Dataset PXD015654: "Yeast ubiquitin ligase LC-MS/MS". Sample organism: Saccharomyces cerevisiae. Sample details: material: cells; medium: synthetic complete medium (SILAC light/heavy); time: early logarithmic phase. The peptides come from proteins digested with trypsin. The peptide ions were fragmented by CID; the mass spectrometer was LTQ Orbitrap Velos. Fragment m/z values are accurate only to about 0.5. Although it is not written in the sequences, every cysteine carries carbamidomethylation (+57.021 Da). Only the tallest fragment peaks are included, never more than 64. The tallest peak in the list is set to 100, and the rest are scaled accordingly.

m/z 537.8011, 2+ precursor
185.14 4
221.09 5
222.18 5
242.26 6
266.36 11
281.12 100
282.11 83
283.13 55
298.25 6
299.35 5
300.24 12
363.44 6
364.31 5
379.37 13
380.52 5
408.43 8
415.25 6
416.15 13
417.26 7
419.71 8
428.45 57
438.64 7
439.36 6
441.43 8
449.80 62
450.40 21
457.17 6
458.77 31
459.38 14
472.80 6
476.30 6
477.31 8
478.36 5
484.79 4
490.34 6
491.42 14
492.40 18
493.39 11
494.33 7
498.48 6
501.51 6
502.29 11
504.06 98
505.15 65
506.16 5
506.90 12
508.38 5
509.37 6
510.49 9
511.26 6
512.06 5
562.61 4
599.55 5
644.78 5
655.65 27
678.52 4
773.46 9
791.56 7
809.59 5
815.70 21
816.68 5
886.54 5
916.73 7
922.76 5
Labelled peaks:
266.36 → y2 +LK[Label:13C(6)]
379.37 → y3 +I
492.40 → y4 +L
655.65 → y5 +Y
815.70 → y6 +C
408.43 → y6 2+
916.73 → y7 +T
458.77 → y7 2+
809.59 → b7
242.26 → b3-H2O
678.52 → b6-H2O
791.56 → b7-H2O
816.68 → y6 isotope
Hits:
  GTTCYLILK[Label:13C(6)] (99%)
PTMs: a heavy SILAC label on K9
Monoisotopic mass: 1073.5886 Da
Matched intensity: 16%
Bond coverage: 6 of 8
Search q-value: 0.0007
Taxon: Saccharomyces cerevisiae
Observed mass: 1073.588 Da
Order not shown by the fragments: G1-T2, L8-K9